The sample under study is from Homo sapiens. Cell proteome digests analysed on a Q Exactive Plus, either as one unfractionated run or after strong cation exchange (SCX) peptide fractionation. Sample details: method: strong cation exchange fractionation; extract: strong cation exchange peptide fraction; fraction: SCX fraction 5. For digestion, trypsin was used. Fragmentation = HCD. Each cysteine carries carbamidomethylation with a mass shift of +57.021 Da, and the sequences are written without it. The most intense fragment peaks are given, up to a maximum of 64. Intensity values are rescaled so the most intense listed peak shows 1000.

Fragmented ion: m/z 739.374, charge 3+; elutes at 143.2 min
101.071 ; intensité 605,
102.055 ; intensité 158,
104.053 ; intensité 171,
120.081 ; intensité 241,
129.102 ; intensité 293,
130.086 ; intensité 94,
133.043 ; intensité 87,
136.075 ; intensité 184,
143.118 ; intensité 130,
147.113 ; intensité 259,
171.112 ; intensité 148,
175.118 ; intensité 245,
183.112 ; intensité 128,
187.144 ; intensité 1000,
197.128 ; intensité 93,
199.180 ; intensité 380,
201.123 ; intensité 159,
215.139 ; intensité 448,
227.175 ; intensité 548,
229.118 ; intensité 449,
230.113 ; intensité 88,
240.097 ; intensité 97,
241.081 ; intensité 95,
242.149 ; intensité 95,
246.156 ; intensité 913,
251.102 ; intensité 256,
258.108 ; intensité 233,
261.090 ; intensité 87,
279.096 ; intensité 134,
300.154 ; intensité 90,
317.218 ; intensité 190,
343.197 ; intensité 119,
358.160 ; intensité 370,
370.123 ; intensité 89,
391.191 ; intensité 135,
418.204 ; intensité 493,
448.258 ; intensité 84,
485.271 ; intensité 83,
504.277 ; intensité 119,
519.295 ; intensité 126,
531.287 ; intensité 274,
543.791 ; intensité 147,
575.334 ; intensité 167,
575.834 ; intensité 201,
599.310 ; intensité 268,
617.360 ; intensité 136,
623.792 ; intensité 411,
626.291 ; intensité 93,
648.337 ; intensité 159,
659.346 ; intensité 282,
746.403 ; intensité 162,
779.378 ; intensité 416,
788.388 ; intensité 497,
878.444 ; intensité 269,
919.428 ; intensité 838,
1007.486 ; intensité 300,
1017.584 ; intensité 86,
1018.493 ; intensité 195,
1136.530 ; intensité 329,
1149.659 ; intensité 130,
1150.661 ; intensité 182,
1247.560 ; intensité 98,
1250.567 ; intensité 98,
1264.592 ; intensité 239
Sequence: IDEINKELNQVMEQLGDAR as its M+1 isotope
Match probability: 0.90
Alternative assignments: none close
Molecular formula: C92H155N27O34S
Intensity explained: 38%
Bonds covered: 10 of 18
From protein: Structural maintenance of chromosomes protein 1A (SMC1A, Q14683)
Protein positions: 470-488
Taxon: Homo sapiens
Explained peaks: y(1) (175.118) | y(2) (246.156) | y(4) (418.204) | y(5) (531.287) | y(6) (659.346) | y(7) (788.388) | y(8) (919.428) | y(9) (1018.493) | b(2) (229.118) | b(3) (358.160) | b(10)++ (599.310) | a(2) (201.123) | int. EINK (485.271) | imm Q (101.071) | imm E (102.055) | imm M (104.053)